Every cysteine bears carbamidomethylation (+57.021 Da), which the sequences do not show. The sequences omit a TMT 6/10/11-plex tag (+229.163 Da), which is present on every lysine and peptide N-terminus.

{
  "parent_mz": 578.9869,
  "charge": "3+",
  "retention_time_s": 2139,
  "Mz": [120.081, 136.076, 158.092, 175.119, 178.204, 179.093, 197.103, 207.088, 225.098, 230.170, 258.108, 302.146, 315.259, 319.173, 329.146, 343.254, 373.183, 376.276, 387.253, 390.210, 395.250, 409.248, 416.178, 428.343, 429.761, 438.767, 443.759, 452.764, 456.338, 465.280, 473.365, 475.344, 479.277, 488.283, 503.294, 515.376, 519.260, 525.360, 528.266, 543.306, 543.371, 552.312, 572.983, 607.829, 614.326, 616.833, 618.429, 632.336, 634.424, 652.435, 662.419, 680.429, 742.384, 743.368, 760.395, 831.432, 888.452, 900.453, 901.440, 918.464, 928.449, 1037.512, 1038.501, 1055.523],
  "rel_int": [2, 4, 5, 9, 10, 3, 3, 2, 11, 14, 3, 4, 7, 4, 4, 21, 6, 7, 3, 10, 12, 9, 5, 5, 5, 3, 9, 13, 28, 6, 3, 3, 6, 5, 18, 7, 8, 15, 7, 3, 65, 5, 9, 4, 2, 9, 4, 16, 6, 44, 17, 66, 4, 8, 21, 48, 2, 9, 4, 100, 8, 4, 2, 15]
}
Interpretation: LLSHHSAQELAGSR (secure, 99%)
Modified residues: only the fixed ones
Elemental formula: C71[13C]4H124N23[15N]O23
Monoisotopic mass: 1733.9376 Da
Error: +0.7 ppm
Matched intensity: 89%
Cleavages seen: 12 of 13
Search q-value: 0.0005
Protein match: Hydroxymethylglutaryl-CoA synthase, mitochondrial (Hmgcs2, P54869)
Position in protein: 393-406
Taxon: Mus musculus
Neutral mass: 1733.939 Da
Order taken from the database: G12-S13
Ions assigned:
* 158.092 = y1-NH3
* 175.119 = y1
* 197.103 = internal SH-CO
* 207.088 = internal SH-H2O
* 225.098 = internal SH
* 230.170 = tag ion
* 258.108 = internal QE
* 302.146 = y3-NH3
* 315.259 = a1
* 319.173 = y3
* 329.146 = internal AQE
* 343.254 = b1
* 373.183 = y4-NH3
* 390.210 = y4
* 409.248 = b5 2+
* 416.178 = internal SAQE
* 428.343 = a2
* 443.759 = b6-H2O 2+
* 452.764 = b6 2+
* 456.338 = b2
* 479.277 = b7-H2O 2+
* 488.283 = b7 2+
* 503.294 = y5
* 515.376 = a3
* 519.260 = y10-H2O 2+
* 525.360 = b3-H2O
* 528.266 = y10 2+
* 543.306 = b8-H2O 2+
* 543.371 = b3
* 552.312 = b8 2+
* 572.983 = prec-H2O 3+
* 607.829 = b9-H2O 2+
* 614.326 = y6-H2O
* 616.833 = b9 2+
* 632.336 = y6
* 652.435 = a4
* 662.419 = b4-H2O
* 680.429 = b4
* 742.384 = y7-H2O
* 743.368 = y7-NH3
* 760.395 = y7
* 831.432 = y8
* 900.453 = y9-H2O
* 901.440 = y9-NH3
* 918.464 = y9
* 1037.512 = y10-H2O
* 1038.501 = y10-NH3
* 1055.523 = y10

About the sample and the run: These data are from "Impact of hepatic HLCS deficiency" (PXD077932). Source species: Mus musculus. Experimental condition: run type: fraction series; material: liver; genotype: Hlcs floxed; time: 24 h fasted; tmt mix: eGFP-injected control and iCre-injected Hlcs liver knockout; fraction: 5. Digestion protease: trypsin. Spectra were acquired by HCD fragmentation; the instrument was Orbitrap Fusion Lumos.